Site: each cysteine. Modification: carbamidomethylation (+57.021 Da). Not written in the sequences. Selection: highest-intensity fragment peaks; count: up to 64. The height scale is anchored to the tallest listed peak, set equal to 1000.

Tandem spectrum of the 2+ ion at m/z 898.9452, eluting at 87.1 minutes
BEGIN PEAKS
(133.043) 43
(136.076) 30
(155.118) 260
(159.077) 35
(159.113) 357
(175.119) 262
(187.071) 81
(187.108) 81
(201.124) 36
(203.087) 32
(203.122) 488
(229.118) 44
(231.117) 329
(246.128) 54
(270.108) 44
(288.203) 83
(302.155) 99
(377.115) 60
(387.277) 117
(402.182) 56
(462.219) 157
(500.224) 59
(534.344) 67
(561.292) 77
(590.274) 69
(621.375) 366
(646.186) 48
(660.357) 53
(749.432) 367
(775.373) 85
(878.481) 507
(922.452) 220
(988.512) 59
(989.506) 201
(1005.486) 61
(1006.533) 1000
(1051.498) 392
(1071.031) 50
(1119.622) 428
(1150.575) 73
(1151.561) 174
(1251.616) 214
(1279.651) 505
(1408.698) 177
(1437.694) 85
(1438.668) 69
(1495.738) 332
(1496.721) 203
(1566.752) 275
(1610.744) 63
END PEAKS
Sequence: VMASECIQEQSFVIR, probability 0.99
Modifications: only the fixed ones
Chemical formula: C76H125N21O25S2
Monoisotopic mass: 1795.8597 Da
Precursor mass error: +9.0 ppm
Share of listed intensity explained: 67%
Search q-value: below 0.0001
Taxon: Mus musculus
Observed mass: 1795.876 Da
Order not fixed by the main ion series: V1-M2
Marked peaks:
y8: 1006.53
y7: 878.48
y10: 1279.65
a2: 203.12
y9: 1119.62
y6: 749.43
y5: 621.38
y12: 1495.74
b2: 231.12
y13: 1566.75
y1: 175.12
y8-NH3: 989.51
y11: 1408.70
y3: 387.28
b3: 302.16
y13-NH3^2: 775.37
y2: 288.20
y4: 534.34
SEC internal: 377.12
y8-H2O: 988.51
b5-H2O: 500.22
CIQ internal: 402.18
imm. C(cam): 133.04
AS internal: 159.08
MA internal: 203.09
Looks chimeric with: SVGDGETVEFDVVEGEK, 2+, precursor 898.42. Ions: b2 187.11, y4 462.22, y5 561.29, y6 660.36, y8 922.45, y9 1051.50, y10 1150.58, y11 1251.62

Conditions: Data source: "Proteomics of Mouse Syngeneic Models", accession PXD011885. The sample under study is from Mus musculus. Lysis in 100 mM sodium carbonate; 20,000 g pellet as membrane fraction solubilised in RIPA; FASP digestion with trypsin/LysC; nano-LC C18 EASY-Spray column on Q Exactive, label-free (LFQ). Recorded for this sample: strain: A20; tumor type: B cell lymphoma; extract: membrane-enriched fraction. Enzyme: trypsin. MS/MS on Q Exactive, fragmentation by HCD.